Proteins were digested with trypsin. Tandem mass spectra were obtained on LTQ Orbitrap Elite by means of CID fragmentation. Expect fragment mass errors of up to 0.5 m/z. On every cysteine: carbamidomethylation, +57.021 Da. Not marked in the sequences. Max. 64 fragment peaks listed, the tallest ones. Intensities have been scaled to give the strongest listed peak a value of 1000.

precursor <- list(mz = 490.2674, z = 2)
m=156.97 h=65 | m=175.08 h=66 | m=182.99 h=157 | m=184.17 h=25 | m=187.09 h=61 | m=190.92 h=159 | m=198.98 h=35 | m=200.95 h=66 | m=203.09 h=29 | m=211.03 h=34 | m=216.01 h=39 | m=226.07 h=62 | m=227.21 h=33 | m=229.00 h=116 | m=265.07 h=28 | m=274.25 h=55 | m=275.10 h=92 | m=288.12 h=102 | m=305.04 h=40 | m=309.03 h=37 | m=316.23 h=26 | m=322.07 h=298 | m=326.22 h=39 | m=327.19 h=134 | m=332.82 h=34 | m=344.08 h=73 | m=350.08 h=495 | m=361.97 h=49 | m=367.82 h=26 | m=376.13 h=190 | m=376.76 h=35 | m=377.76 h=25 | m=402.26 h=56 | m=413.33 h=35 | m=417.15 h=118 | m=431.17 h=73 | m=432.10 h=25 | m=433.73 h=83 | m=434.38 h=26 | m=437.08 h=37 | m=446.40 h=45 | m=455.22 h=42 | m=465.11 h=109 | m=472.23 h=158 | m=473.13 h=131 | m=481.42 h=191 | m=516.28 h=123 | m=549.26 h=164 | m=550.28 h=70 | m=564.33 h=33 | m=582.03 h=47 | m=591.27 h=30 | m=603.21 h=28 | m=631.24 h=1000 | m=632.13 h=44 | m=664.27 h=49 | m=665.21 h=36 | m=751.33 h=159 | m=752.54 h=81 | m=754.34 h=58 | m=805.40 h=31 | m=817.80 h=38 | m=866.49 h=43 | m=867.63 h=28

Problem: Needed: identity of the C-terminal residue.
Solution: R, arginine.

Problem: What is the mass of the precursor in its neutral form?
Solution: 978.520 Da, where the mass equals 2 times (m/z − 1.00728).

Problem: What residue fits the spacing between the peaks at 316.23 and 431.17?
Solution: The gap is 114.94, which matches aspartate (D), residue mass 115.03.

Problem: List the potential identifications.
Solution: LDSDFKVR (near certain)

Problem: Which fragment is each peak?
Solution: 175.08 (y1); 211.03 (b2-H2O); 229.00 (b2); 274.25 (y2); 275.10 (y4++); 288.12 (a3); 316.23 (b3); 376.13 (y6++); 402.26 (y3); 431.17 (b4); 432.10 (b4 13C); 433.73 (y7++); 481.42 (prec-H2O++); 549.26 (y4); 664.27 (y5); 751.33 (y6); 805.40 (b7)

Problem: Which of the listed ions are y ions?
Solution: y1, y2, y3, y4, y5, y6 and y7.